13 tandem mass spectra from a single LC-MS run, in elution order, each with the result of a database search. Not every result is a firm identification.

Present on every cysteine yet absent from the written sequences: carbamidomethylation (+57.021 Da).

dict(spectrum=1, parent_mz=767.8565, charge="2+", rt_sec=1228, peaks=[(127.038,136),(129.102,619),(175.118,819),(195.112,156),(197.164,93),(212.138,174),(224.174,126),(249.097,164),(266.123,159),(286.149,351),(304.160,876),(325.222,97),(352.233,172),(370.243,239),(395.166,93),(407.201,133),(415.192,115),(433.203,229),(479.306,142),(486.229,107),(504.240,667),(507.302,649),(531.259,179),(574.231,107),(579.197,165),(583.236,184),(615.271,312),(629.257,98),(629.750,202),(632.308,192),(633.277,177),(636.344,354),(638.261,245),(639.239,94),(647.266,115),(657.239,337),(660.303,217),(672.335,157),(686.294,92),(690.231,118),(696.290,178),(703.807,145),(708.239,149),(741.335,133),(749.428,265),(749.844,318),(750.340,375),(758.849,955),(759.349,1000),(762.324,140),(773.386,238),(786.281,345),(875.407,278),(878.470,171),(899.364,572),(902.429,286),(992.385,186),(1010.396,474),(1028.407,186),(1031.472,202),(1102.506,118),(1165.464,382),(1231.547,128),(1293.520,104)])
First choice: KIQHELEEAEER with an aluminium ion in place of three protons (+23.958 Da) (unlocalised) [45%]; else KLQHELEEAEER plus an aluminium ion in place of three protons (+23.958 Da), site not determined [45%]
Fragment ions for the first candidate: 175.118 is y1, 224.174 is b2-H2O, 266.123 is internal QH, 286.149 is y2-H2O, 304.160 is y2, 352.233 is b3-H2O, 370.243 is b3, 395.166 is internal QHE, 415.192 is y3-H2O, 433.203 is y3, 479.306 is a4, 486.229 is y4-H2O, 504.240 is y4, 507.302 is b4, 574.231 is y9-H2O++, 583.236 is y9++, 615.271 is y5-H2O, 633.277 is y5, 636.344 is b5, 638.261 is y10-H2O++, 647.266 is y10++, 703.807 is y11++, 749.428 is b6, 758.849 is p-H2O++, 759.349 is p-H2O++ M+1, 786.281 is y6, 899.364 is y7, 902.429 is b7, 1010.396 is y8-H2O, 1028.407 is y8, 1031.472 is b8, 1102.506 is b9, 1165.464 is y9, 1231.547 is b10, 1293.520 is y10

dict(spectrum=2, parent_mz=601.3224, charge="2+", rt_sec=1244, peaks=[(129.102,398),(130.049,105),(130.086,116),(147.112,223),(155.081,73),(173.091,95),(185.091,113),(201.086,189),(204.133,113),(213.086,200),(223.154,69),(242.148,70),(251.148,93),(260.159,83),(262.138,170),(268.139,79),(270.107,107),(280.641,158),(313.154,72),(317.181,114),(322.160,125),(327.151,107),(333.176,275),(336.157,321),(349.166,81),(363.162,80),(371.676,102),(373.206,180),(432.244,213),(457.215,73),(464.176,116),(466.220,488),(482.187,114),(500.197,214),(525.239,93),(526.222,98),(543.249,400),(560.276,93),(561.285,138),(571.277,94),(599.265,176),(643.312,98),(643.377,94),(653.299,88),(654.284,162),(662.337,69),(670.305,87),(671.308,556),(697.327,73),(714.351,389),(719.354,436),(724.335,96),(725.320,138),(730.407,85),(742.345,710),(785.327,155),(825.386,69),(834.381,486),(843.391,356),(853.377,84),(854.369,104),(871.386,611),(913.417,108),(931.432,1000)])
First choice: KEDVSPGTAIGK [55%]
Fragment ions: 129.102 is y1-H2O, 130.086 is y1-NH3, 147.112 is y1, 204.133 is y2, 643.377 is y7, 730.407 is y8

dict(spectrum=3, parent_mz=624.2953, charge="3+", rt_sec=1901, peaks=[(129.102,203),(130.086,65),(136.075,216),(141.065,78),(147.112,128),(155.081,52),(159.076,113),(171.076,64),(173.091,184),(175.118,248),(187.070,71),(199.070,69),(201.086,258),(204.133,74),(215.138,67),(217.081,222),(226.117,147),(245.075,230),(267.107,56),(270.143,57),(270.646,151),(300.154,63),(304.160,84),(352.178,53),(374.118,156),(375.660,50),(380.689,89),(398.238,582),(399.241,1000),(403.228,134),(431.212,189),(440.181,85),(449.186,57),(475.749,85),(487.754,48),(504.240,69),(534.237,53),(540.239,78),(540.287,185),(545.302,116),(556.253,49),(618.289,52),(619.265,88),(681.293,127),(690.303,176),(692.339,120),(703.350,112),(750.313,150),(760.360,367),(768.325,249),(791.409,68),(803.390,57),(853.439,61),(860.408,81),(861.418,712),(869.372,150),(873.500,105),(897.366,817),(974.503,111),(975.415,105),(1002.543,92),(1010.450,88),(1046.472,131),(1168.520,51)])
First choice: RPTDD(-18.01)GGSEITGYHVER [35%]; else RPTD(-18.01)DGGSEITGYHVER [35%]; else RPT(-18.01)DDGGSEITGYHVER [20%]
Fragment ions for the first candidate: 136.075 is Y immonium, 141.065 is internal TG-H2O, 159.076 is internal TG, 175.118 is y1, 199.070 is internal TD-H2O, 215.138 is internal IT, 217.081 is internal TD, 270.646 is y4++, 304.160 is y2, 352.178 is y5++, 375.660 is b8-H2O++, 380.689 is y6++, 403.228 is y3, 431.212 is y7++, 440.181 is b9-H2O++, 449.186 is b9++, 487.754 is y8++, 540.287 is y4, 556.253 is b11++, 618.289 is p-H2O+++, 681.293 is b7, 703.350 is y5, 750.313 is b8-H2O, 768.325 is b8, 861.418 is y7, 869.372 is a9, 897.366 is b9, 974.503 is y8, 1010.450 is b10, 1168.520 is b12

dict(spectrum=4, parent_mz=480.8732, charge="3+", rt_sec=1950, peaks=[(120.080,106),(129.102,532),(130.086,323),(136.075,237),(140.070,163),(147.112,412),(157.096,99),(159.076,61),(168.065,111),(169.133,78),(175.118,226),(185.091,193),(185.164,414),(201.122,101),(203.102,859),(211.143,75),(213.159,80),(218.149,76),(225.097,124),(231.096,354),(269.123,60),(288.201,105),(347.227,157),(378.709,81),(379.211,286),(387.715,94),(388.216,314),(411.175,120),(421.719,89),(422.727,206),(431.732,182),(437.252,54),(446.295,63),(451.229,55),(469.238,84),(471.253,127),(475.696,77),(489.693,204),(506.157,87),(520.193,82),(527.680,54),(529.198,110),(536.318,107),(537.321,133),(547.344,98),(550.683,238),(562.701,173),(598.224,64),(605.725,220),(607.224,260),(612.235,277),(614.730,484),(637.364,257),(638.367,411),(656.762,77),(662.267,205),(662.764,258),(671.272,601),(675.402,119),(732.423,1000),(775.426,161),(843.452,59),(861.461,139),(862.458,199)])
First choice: VLGNPSNEEMNAK and a calcium ion in place of two protons (+37.947 Da), position not fixed by the fragments [40%]
Fragment ions: 129.102 is y1-H2O, 130.086 is y1-NH3, 147.112 is y1, 185.164 is a2, 201.122 is y2-NH3, 213.159 is b2, 218.149 is y2, 269.123 is internal GNP, 520.193 is y9-H2O++, 529.198 is y9++, 605.725 is y11-H2O++, 614.730 is y11++, 662.267 is y12-H2O++, 662.764 is y12-NH3++, 671.272 is y12++

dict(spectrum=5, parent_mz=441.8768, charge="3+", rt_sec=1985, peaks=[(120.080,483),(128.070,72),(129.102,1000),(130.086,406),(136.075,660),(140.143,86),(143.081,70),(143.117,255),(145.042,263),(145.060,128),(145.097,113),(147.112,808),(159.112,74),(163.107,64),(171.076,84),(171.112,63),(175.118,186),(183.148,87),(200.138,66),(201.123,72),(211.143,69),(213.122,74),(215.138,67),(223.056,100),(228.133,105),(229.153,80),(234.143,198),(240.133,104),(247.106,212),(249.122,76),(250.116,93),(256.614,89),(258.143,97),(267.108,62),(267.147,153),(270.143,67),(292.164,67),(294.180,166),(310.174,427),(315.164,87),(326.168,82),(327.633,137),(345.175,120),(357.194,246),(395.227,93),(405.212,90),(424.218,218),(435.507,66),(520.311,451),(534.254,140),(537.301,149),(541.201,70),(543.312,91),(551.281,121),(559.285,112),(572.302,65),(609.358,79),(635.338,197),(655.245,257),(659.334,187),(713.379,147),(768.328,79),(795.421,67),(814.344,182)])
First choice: KEFEMSN(-17.03)LQSK [40%]; else KEFEMSNLQ(-17.03)SK [35%]
Fragment ions for the first candidate: 120.080 is F immonium, 129.102 is y1-H2O, 130.086 is y1-NH3, 147.112 is y1, 234.143 is y2, 240.133 is b2-H2O, 258.143 is b2, 345.175 is y3-NH3, 405.212 is b3, 534.254 is b4, 572.302 is y5, 659.334 is y6

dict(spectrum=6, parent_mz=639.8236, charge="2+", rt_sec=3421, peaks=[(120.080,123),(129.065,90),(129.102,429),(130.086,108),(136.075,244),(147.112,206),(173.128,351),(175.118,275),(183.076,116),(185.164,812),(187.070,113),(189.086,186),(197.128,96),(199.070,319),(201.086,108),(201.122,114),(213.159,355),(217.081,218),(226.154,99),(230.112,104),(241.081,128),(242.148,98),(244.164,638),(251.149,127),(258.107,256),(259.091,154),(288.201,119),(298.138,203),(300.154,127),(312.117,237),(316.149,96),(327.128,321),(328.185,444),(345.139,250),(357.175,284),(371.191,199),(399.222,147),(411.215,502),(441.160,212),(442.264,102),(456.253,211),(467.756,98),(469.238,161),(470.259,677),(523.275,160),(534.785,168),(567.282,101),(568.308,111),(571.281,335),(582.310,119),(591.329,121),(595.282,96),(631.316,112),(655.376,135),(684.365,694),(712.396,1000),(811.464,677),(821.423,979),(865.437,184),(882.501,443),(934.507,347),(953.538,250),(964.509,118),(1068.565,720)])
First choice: DTQLHLDD(-18.01)ALR [85%]
Fragment ions: 175.118 is y1, 189.086 is a2, 199.070 is b2-H2O, 217.081 is b2, 288.201 is y2, 327.128 is b3-H2O, 345.139 is b3, 411.215 is y7++, 456.253 is y4, 467.756 is y8++, 523.275 is y9-NH3++, 567.282 is a5, 571.281 is y5, 582.310 is y10++, 595.282 is b5, 631.316 is p-NH3++, 684.365 is y6, 821.423 is y7, 934.507 is y8

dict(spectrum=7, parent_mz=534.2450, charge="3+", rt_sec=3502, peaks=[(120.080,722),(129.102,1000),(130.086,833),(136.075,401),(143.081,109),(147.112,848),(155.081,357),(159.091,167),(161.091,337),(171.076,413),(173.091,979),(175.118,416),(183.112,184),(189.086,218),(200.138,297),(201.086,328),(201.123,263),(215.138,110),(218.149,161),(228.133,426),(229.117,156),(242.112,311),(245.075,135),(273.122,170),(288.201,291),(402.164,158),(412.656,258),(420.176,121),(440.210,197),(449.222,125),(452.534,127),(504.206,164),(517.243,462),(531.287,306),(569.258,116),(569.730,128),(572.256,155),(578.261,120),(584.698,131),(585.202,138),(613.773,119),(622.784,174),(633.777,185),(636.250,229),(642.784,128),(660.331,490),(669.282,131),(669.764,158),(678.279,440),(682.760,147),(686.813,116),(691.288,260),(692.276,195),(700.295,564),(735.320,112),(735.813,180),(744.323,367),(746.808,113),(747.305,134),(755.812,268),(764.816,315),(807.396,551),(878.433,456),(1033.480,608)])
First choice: LDQTGGVDFQAANVK, carrying a calcium ion in place of two protons (+37.947 Da) at an undetermined site [40%]
Fragment ions: 120.080 is F immonium, 129.102 is y1-H2O, 130.086 is y1-NH3, 147.112 is y1, 201.123 is a2, 229.117 is b2, 402.164 is internal DQTG, 440.210 is b4-H2O, 572.256 is b6, 613.773 is y12-H2O++, 622.784 is y12++, 686.813 is y13++, 735.320 is y14-H2O++, 735.813 is y14-NH3++, 744.323 is y14++

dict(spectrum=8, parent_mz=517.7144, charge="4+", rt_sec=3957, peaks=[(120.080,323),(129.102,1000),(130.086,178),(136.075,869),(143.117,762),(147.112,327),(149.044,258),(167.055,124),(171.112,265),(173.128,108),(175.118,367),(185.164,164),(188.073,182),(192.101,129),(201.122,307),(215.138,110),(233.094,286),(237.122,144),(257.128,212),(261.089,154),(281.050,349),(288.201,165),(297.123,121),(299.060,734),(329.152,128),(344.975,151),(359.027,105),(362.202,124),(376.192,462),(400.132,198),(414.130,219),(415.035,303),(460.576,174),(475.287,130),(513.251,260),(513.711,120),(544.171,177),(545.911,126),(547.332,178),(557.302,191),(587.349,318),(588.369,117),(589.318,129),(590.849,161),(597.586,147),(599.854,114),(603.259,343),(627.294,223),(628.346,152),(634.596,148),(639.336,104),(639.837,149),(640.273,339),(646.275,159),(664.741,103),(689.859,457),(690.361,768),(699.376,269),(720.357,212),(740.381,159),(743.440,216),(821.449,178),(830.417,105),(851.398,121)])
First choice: MEGDLNEMEIQLNHSNR and a calcium ion in place of two protons (+37.947 Da), position not fixed by the fragments [90%]
Fragment ions: 175.118 is y1, 233.094 is a2, 257.128 is y4++, 261.089 is b2, 376.192 is y3, 513.251 is y4, 545.911 is y13+++, 603.259 is y15+++, 627.294 is y5, 640.273 is y10++, 646.275 is y16+++, 740.381 is y6

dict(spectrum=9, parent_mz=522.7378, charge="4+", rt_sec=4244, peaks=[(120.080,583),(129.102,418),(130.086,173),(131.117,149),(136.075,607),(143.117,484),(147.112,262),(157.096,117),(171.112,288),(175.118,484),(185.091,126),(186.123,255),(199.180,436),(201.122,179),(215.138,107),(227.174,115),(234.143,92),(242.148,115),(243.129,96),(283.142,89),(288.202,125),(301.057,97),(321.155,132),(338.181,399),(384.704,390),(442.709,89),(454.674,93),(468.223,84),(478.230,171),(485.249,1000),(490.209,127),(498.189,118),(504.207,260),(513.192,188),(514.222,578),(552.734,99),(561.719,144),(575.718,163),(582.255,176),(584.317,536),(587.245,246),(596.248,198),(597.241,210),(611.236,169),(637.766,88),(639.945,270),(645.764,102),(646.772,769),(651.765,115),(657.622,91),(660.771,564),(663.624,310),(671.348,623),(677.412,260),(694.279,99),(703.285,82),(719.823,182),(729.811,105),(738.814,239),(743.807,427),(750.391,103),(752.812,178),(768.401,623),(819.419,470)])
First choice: VAAENAAGVGEPSEPSVFYR and a calcium ion in place of two protons (+37.947 Da), position not fixed by the fragments [40%]
Fragment ions: 120.080 is F immonium, 136.075 is Y immonium, 143.117 is a2, 171.112 is b2, 175.118 is y1, 242.148 is b3, 243.129 is y3++, 321.155 is y2-NH3, 338.181 is y2, 384.704 is y6++, 468.223 is y3-NH3, 485.249 is y3, 584.317 is y4, 671.348 is y5, 750.391 is y6-H2O, 768.401 is y6

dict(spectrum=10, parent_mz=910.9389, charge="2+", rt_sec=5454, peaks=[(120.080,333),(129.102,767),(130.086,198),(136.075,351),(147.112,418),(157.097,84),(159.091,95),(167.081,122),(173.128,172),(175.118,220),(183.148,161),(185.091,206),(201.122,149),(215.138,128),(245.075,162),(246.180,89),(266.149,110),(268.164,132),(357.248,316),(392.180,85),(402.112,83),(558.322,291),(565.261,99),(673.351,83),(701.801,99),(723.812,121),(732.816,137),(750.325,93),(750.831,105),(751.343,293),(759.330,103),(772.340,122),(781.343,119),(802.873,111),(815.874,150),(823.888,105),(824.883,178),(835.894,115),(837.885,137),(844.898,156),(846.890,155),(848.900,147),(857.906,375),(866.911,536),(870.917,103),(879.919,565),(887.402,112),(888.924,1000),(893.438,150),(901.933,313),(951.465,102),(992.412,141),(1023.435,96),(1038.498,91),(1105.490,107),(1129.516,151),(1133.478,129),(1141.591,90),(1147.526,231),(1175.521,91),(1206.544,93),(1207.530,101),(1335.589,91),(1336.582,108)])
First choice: ATLTWTPPLEDGGSPIK with a calcium ion in place of two protons (+37.947 Da) (unlocalised) [40%]
Fragment ions: 129.102 is y1-H2O, 130.086 is y1-NH3, 147.112 is y1, 159.091 is W immonium, 268.164 is b3-H2O, 357.248 is y3, 558.322 is y6, 565.261 is y11-H2O++, 673.351 is y7, 866.911 is y16-NH3++, 901.933 is p-H2O++, 1129.516 is y11-H2O, 1147.526 is y11

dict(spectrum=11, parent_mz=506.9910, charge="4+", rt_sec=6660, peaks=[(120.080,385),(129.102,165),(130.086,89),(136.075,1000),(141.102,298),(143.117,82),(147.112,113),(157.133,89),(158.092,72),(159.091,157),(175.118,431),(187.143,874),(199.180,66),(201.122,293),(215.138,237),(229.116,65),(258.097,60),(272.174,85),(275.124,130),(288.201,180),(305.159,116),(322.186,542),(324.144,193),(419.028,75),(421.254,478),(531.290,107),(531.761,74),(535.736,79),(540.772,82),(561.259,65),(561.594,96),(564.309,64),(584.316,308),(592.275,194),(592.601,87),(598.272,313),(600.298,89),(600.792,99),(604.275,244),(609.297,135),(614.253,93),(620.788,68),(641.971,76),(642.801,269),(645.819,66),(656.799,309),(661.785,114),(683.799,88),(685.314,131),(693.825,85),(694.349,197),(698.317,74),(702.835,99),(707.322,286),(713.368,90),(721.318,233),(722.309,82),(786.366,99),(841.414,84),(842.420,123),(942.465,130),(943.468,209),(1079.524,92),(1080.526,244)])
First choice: TLETTISGLTAGEEYVFR + a calcium ion in place of two protons (+37.947 Da) (site open) [40%]
Fragment ions: 120.080 is F immonium, 136.075 is Y immonium, 158.092 is y1-NH3, 175.118 is y1, 187.143 is a2, 215.138 is b2, 305.159 is y2-NH3, 322.186 is y2, 421.254 is y3, 584.316 is y4, 683.799 is y12++

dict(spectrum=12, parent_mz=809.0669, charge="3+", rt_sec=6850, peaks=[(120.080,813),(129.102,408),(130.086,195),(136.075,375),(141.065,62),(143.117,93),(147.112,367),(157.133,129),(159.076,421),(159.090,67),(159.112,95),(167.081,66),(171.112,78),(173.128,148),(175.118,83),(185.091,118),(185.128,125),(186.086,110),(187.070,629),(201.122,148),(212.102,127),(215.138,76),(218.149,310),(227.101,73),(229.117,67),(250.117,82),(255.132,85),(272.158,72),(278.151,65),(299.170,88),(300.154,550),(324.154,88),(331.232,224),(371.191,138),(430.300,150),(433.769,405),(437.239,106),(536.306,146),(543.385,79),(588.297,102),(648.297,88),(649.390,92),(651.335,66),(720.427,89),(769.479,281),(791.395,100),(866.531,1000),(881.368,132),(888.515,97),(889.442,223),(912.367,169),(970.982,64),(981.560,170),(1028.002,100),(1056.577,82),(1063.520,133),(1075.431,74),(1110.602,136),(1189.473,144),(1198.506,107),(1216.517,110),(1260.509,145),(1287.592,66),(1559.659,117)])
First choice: unidentified

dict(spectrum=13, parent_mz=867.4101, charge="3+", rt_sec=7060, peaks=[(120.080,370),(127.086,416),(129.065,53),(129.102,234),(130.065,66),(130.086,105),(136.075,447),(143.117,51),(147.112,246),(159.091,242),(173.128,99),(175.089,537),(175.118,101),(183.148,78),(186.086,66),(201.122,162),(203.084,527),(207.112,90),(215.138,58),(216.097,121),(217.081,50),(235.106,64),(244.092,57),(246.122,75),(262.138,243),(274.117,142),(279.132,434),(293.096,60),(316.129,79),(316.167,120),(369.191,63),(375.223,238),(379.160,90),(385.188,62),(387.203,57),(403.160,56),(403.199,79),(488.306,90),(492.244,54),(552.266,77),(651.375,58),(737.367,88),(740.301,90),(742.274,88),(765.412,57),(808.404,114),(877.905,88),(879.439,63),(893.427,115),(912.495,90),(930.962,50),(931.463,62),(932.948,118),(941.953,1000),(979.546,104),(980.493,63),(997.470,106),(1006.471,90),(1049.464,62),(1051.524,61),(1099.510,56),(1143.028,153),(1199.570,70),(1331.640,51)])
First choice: AMLSWEPPLEDGGSEITNYIIDK with a sodium ion in place of a proton (+21.982 Da); the site is not settled [90%]
Fragment ions: 129.102 is y1-H2O, 130.086 is y1-NH3, 136.075 is Y immonium, 147.112 is y1, 159.091 is W immonium, 173.128 is internal LS-CO, 175.089 is a2, 201.122 is internal LS, 203.084 is b2, 215.138 is internal IT, 216.097 is internal TN, 217.081 is internal SE, 246.122 is internal SW-CO, 262.138 is y2, 274.117 is internal SW, 316.129 is internal WE, 316.167 is b3, 369.191 is internal LSW-H2O, 375.223 is y3, 379.160 is internal TNY, 385.188 is b4-H2O, 387.203 is internal LSW, 403.160 is internal SWE, 403.199 is b4, 488.306 is y4, 492.244 is internal ITNY, 651.375 is y5, 765.412 is y6, 893.427 is y16++, 932.948 is y17-H2O++, 941.953 is y17++, 979.546 is y8, 997.470 is y18-H2O++, 1006.471 is y18++, 1099.510 is y19++, 1143.028 is y20++, 1199.570 is y21++

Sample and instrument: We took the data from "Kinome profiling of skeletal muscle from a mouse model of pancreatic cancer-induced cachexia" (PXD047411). Sample source (organism): Mus musculus. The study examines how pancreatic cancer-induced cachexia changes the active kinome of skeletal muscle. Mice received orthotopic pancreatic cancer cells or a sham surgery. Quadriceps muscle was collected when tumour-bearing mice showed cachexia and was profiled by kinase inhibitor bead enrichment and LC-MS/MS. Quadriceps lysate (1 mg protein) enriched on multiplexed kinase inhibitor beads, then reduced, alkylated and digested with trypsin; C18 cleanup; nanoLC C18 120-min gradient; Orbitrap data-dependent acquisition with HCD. Conditions of this sample: strain: C57BL/6J; material: quadriceps muscle; extract: multiplexed kinase inhibitor bead enrichment. enzyme=trypsin. Acquired on Q Exactive HF with HCD.